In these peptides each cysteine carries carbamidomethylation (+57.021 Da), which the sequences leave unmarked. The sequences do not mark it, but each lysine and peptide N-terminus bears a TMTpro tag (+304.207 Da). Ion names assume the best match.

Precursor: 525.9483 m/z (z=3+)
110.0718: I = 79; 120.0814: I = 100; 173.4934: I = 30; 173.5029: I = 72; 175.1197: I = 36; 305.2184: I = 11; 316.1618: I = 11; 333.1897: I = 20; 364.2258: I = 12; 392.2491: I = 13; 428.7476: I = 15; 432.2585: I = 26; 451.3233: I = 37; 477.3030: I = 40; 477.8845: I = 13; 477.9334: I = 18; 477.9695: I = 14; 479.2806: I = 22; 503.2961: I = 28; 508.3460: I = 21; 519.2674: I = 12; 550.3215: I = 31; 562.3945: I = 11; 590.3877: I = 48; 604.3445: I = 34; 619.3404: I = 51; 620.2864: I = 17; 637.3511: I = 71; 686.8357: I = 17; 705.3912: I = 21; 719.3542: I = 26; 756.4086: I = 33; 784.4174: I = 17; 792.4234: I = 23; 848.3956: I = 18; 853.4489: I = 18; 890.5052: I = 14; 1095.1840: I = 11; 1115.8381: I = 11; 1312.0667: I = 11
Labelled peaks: Imm-F = 120.08; b4 = 637.35; b4-H2O = 619.34; y1 = 175.12; y6 = 604.34; b3 = 550.32; y5 = 503.30; y4 = 432.26; y8 = 792.42; b2 = 479.28; y7 = 705.39; y3 = 333.19; b6-H2O = 853.45; b5 = 784.42; b1 = 392.25; y3-NH3 = 316.16; cleaved tag = 305.22
Possible sequences: {"SSASFSTTAVSAR": "99%"}
Modified residues: only the fixed ones
Calculated mass: 1574.8225 Da
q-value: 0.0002
From protein: Syntaxin-binding protein 1 (Stxbp1, O08599)
Species: Mus musculus
Further peaks fit a co-eluting peptide: TAIHEVMEQGR/3 at m/z 525.61, with b2 = 477.30; b3 = 590.39; y5 = 620.29; y6 = 719.35; y7 = 848.40

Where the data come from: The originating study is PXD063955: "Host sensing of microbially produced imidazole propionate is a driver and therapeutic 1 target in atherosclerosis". The sample originates from Mus musculus. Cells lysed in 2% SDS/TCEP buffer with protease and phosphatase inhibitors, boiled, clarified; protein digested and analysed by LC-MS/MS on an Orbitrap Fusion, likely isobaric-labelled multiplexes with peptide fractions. Protein cleavage by trypsin. Recorded with HCD fragmentation (instrument: Orbitrap Fusion).